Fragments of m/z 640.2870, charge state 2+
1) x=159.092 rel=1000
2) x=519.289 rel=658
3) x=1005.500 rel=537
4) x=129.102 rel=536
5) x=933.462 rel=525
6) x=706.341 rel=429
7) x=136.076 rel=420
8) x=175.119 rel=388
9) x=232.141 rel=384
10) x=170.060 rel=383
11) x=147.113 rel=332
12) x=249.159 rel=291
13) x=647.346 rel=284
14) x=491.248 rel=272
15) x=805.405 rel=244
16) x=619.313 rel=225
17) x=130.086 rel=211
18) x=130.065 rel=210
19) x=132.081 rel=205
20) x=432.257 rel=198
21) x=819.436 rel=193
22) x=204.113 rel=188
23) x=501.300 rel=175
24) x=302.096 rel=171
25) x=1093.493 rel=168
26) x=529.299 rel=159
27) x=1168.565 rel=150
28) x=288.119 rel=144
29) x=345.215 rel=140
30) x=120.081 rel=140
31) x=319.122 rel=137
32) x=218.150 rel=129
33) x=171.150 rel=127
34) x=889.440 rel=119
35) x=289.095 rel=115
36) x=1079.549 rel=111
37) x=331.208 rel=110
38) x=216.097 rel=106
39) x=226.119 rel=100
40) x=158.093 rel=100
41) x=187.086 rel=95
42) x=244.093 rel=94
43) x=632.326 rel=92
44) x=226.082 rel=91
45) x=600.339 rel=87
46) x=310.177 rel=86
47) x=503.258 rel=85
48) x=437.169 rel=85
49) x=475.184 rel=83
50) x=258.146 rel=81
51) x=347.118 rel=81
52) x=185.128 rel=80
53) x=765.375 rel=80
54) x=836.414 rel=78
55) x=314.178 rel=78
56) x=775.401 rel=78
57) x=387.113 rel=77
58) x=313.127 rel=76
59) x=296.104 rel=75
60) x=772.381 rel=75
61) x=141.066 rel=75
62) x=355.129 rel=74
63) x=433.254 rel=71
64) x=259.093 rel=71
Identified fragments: 147.113 -> y1; 218.150 -> y2; 491.248 -> y5; 619.313 -> y6; 706.341 -> y7; 805.405 -> y8; 933.462 -> y10; 1093.493 -> y11; 347.118 -> b2; 475.184 -> b4; 129.102 -> y1-18; 130.086 -> y1-17; 319.122 -> a2; 258.146 -> AVS internal; 288.119 -> SEA internal; 289.095 -> C[Carbamidomethyl]GA internal; 159.092 -> imm(W)
Best candidate: WC[Carbamidomethyl]GAVSQGSEAK [0.90]
PTMs: carbamidomethylation on C2; Chemical formula: C53H82N16O19S; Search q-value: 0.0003; Neutral mass: 1278.559 Da

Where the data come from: The proteins underwent trypsin digestion. Instrument: Q Exactive; fragmentation: HCD.